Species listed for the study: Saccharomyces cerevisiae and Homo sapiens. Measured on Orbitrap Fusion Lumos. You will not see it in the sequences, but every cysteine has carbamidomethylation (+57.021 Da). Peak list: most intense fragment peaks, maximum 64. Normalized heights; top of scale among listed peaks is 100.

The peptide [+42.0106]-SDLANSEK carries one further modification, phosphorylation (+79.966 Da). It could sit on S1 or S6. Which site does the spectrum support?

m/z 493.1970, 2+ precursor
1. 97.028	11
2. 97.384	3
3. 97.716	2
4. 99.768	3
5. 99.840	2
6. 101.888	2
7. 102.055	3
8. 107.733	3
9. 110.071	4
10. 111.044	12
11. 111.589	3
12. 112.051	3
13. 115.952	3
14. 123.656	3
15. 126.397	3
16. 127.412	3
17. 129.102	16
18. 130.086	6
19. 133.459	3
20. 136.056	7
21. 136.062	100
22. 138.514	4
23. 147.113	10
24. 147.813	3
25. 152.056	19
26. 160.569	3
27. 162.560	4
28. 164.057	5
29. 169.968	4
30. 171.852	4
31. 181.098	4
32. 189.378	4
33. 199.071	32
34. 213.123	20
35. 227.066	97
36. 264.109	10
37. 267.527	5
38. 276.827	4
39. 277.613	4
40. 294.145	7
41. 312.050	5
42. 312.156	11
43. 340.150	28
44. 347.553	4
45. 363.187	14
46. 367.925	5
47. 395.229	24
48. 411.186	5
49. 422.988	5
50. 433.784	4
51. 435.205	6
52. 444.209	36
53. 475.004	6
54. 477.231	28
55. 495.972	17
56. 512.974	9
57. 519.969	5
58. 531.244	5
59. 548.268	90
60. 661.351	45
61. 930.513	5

The modification is on S1: [+42.0106]-S[+79.9663]DLANSEK. Looking at y4 at 477.231, y5 at 548.268 and y6 at 661.351, the match is with S1, not with S6.

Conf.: confident, 99%
Peak identities: immonium E (102.055) | y1-H2O (129.102) | y1-NH3 (130.086) | y1 (147.113) | b2-H3PO4 (227.066) | b3-H3PO4 (340.150) | y3 (363.187) | b4-H3PO4 (411.186) | p-H3PO4^2+ (444.209) | y4 (477.231) | y5-NH3 (531.244) | y5 (548.268) | y6 (661.351)